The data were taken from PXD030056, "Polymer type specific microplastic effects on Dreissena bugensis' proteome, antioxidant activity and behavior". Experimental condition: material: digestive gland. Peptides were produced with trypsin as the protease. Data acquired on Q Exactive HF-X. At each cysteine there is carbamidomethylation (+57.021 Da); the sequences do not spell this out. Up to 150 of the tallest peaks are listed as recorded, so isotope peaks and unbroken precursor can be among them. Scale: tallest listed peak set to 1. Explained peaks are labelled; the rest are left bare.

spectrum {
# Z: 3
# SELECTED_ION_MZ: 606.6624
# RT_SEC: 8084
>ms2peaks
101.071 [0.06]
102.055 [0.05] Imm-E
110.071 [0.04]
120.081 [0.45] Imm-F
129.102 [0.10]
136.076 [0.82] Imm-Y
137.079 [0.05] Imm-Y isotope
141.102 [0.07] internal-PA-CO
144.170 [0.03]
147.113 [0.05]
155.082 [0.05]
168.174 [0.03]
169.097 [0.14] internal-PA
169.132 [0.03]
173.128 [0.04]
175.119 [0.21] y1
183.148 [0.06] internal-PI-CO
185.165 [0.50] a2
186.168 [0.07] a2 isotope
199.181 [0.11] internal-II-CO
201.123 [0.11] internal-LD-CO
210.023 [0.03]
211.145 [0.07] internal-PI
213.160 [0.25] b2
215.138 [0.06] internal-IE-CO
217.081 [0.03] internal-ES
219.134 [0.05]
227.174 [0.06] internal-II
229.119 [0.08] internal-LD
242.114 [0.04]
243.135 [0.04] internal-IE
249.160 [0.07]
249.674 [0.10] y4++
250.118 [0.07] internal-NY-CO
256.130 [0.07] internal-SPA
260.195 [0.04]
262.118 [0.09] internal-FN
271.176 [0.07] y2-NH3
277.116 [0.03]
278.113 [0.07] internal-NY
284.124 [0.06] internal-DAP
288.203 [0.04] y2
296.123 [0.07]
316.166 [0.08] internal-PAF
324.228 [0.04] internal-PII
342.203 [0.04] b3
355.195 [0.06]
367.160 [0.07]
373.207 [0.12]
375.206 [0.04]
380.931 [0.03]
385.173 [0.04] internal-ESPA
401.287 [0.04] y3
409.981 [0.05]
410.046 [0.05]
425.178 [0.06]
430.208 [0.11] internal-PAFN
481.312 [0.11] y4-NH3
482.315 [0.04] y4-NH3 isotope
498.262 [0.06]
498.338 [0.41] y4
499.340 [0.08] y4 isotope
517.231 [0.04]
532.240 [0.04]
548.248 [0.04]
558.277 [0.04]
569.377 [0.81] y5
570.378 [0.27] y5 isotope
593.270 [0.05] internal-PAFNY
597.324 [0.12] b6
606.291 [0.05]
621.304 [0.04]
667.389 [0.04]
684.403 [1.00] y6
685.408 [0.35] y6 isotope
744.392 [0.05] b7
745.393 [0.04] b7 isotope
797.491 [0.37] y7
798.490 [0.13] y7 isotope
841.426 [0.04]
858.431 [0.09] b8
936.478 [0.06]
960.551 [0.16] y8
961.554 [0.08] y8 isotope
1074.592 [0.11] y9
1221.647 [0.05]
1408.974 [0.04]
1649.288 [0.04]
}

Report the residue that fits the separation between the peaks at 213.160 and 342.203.
That is a gap of 129.043, so it matches glutamate (E) (residue mass 129.043).

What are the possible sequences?
VIESPAFNYLDAPIIR
Assignment confidence: firm